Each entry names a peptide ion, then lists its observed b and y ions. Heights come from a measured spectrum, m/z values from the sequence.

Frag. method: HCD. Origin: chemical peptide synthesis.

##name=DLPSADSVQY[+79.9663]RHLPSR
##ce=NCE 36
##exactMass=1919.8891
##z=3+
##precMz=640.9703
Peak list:
peak(175.12, 16)(y1) peak(229.12, 7)(b2) peak(262.15, 2)(y2) peak(359.20, 35)(y3) peak(472.29, 9)(y4)
peak(504.74, 2)(y7 2+) peak(568.77, 6)(y8 2+) peak(609.35, 9)(y5) peak(618.31, 5)(y9 2+) peak(661.82, 54)(y10 2+)
peak(719.34, 17)(y11 2+) peak(754.85, 40)(y12 2+) peak(798.37, 100)(y13 2+) peak(846.90, 41)(y14 2+) peak(1008.48, 2)(y7)
peak(1136.54, 2)(y8)

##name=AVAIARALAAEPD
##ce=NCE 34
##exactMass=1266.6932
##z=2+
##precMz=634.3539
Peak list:
peak(134.04, 4)(y1) peak(171.11, 8)(b2) peak(231.10, 100)(y2) peak(242.15, 6)(b3) peak(355.23, 1)(b4)
peak(582.37, 2)(b6) peak(653.41, 2)(b7) peak(766.49, 5)(b8) peak(837.53, 7)(b9) peak(908.57, 10)(b10)
peak(913.47, 3)(y9) peak(1026.56, 1)(y10) peak(1037.61, 38)(b11) peak(1097.59, 4)(y11)

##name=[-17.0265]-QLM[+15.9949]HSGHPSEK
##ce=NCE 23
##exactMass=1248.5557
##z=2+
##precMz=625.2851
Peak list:
peak(147.11, 13)(y1) peak(276.16, 13)(y2) peak(363.19, 8)(y3) peak(372.16, 12)(b3) peak(439.71, 18)(y8 2+)
peak(460.24, 100)(y4) peak(487.71, 6)(b9 2+) peak(509.22, 19)(b4) peak(513.23, 13)(y9 2+) peak(552.23, 37)(b10 2+)
peak(596.25, 17)(b5) peak(653.27, 9)(b6) peak(654.32, 26)(y6) peak(741.35, 28)(y7) peak(790.33, 71)(b7)
peak(878.41, 10)(y8) peak(974.41, 6)(b9) peak(1103.46, 11)(b10)

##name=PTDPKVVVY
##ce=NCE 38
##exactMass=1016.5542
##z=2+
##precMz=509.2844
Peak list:
peak(182.08, 100)(y1) peak(199.11, 26)(b2) peak(281.15, 28)(y2) peak(314.13, 72)(b3) peak(319.68, 26)(b6 2+)
peak(369.21, 22)(b7 2+) peak(539.28, 36)(b5) peak(638.35, 59)(b6) peak(704.43, 25)(y6) peak(737.42, 37)(b7)
peak(836.49, 11)(b8)

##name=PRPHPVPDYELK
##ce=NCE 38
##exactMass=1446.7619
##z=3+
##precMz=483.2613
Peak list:
peak(147.11, 14)(y1) peak(244.64, 12)(b4 2+) peak(254.16, 20)(b2) peak(260.20, 16)(y2) peak(293.17, 16)(b5 2+)
peak(342.70, 8)(b6 2+) peak(351.21, 2)(b3) peak(382.69, 4)(y6 2+) peak(389.24, 3)(y3) peak(448.74, 5)(b8 2+)
peak(488.27, 100)(b4) peak(530.27, 1)(b9 2+) peak(552.30, 11)(y4) peak(585.33, 1)(b5) peak(667.33, 5)(y5)
peak(684.39, 13)(b6) peak(764.38, 29)(y6) peak(863.45, 1)(y7) peak(896.47, 4)(b8) peak(1188.58, 1)(b10)

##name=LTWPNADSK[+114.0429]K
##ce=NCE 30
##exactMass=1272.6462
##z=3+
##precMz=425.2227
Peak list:
peak(147.11, 58)(y1) peak(215.14, 37)(b2) peak(389.25, 20)(y2) peak(401.22, 13)(b3) peak(437.22, 100)(y7 2+)
peak(476.28, 58)(y3) peak(530.26, 12)(y8 2+) peak(591.31, 57)(y4) peak(612.31, 10)(b5) peak(662.35, 60)(y5)
peak(776.39, 52)(y6) peak(873.44, 88)(y7)

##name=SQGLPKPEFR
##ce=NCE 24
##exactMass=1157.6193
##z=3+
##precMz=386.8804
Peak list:
peak(175.12, 3)(y1) peak(216.10, 31)(b2) peak(273.12, 7)(b3) peak(274.64, 17)(y4 2+) peak(322.19, 19)(y2)
peak(338.69, 6)(y5 2+) peak(386.20, 1)(b4) peak(387.22, 94)(y6 2+) peak(443.76, 6)(y7 2+) peak(451.23, 4)(y3)
peak(472.27, 100)(y8 2+) peak(536.30, 4)(y9 2+) peak(548.28, 99)(y4) peak(676.38, 7)(y5) peak(773.43, 27)(y6)